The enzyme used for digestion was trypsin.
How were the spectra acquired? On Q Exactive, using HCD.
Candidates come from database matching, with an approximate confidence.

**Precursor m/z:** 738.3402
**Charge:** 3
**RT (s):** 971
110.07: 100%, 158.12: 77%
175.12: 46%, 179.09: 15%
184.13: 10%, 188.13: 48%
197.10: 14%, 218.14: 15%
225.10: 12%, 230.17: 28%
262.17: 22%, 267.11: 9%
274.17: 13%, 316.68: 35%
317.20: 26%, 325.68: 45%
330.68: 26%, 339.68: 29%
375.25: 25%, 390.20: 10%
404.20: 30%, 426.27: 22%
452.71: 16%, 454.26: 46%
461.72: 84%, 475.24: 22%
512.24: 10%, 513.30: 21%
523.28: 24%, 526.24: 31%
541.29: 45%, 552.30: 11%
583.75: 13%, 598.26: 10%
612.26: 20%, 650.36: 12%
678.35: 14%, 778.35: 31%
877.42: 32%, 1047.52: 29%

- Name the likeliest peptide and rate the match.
  [+229.1629]-SHSHEDEDGIVSSEYHR (very high, 99%)

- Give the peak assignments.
  110.07: H immonium, 175.12: y1, 197.10: internal-HS-CO, 225.10: internal-HS, 230.17: cleaved tag, 267.11: internal-HE, 317.20: b1, 330.68: b4-H2O 2+, 339.68: b4 2+, 404.20: b5 2+, 426.27: a2, 452.71: b6-H2O 2+, 454.26: b2, 461.72: b6 2+, 475.24: y3, 513.30: a3, 523.28: b3-H2O, 526.24: b7 2+, 541.29: b3, 583.75: b8 2+, 612.26: b9 2+, 650.36: a4, 678.35: b4, 778.35: y6, 877.42: y7, 1047.52: y9

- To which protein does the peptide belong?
  Histidine rich calcium binding protein (Hrc, G5E8J6), residues 139 to 155.